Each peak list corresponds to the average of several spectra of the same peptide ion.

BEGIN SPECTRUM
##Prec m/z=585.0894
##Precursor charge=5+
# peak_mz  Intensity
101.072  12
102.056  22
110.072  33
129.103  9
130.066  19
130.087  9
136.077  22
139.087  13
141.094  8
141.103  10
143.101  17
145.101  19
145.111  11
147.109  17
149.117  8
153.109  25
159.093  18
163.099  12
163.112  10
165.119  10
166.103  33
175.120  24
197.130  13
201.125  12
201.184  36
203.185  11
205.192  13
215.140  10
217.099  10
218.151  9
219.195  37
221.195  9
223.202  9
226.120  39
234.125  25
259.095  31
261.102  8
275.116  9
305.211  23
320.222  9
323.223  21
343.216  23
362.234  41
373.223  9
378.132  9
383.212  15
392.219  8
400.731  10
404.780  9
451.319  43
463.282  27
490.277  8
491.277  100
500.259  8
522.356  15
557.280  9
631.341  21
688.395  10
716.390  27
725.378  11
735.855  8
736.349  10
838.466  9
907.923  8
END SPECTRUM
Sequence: [iTRAQ8plex]-GEPQINFDDIELDDTDDRRPTR
ID confidence: 0.90
Other candidates: -
Elemental formula: C115[13C]7H193N36[15N]O46 | Theoretical neutral mass: 2920.4106 Da | Cleavages seen: 7 of 21 | Source protein: Cell division protein DamX (damX, P11557) | Protein's organism: Escherichia coli
Assignments:
175.120 → y1 +R
373.223 → y3 +PT
343.216 → y5++ +RR
400.731 → y6++ +D
362.234 → b1 +[iTRAQ8plex]-G
491.277 → b2 +E
716.390 → b4 +PQ
392.219 → y6-NH3++
500.259 → y8-NH3++
557.280 → y9-H2O++
735.855 → y12-H2O++
736.349 → y12-NH3++
907.923 → y15-NH3++
463.282 → a2
688.395 → a4
378.132 → int FDD
101.072 → Q immonium
102.056 → E immonium
305.211 → intact tag

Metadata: Material from Escherichia coli was analysed. Precursor fragmentation: HCD.